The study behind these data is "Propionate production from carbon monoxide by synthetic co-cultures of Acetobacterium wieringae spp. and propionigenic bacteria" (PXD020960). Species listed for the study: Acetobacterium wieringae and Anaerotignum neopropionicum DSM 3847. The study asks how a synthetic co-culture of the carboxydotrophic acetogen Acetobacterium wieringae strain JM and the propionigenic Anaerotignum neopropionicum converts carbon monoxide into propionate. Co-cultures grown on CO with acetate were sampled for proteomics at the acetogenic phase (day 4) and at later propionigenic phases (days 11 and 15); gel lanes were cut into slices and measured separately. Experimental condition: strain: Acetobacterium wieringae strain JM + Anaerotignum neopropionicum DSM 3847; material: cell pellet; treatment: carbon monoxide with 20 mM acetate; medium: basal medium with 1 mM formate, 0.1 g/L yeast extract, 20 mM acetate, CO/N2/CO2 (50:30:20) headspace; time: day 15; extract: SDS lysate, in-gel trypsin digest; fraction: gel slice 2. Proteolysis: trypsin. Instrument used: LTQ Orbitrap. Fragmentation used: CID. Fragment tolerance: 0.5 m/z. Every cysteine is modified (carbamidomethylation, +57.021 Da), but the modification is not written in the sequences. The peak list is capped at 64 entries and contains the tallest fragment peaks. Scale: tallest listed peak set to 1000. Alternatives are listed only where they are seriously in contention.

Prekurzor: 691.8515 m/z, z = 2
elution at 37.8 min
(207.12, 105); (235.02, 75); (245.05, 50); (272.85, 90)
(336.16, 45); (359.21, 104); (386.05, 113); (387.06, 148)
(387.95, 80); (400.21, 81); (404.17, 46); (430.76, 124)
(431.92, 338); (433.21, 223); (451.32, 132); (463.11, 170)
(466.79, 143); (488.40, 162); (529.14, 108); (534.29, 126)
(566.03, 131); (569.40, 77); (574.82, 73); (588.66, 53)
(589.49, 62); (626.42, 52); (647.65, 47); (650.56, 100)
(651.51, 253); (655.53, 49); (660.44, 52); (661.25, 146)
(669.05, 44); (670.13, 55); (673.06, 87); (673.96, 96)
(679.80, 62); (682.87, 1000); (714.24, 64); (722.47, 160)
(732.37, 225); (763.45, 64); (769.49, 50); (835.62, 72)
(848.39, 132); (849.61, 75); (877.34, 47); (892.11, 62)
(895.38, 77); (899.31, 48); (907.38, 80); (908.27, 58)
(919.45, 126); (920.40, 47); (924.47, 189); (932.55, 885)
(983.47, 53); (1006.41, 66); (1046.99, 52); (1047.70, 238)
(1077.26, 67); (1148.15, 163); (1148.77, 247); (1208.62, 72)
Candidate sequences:
1) SFTDPLAYEAIR (99%)
Share of listed intensity explained: 56%; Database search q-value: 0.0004; Protein: Iron-containing alcohol dehydrogenase (FXB42_01820, A0A5D0WWM4); Position in protein: 209-220; Precursor neutral mass: 1381.688 Da
Matched peaks:
207.12	a2
235.02	b2
336.16	b3
359.21	y3
433.21	b4-H2O
451.32	b4
466.79	y8^2+
488.40	y4
566.03	y10-H2O^2+
574.82	y10^2+
651.51	y5
661.25	b6
682.87	parent-H2O^2+
722.47	y6
732.37	b7
835.62	y7
895.38	b8
932.55	y8
1006.41	b9-H2O
1047.70	y9
1148.77	y10
1208.62	b11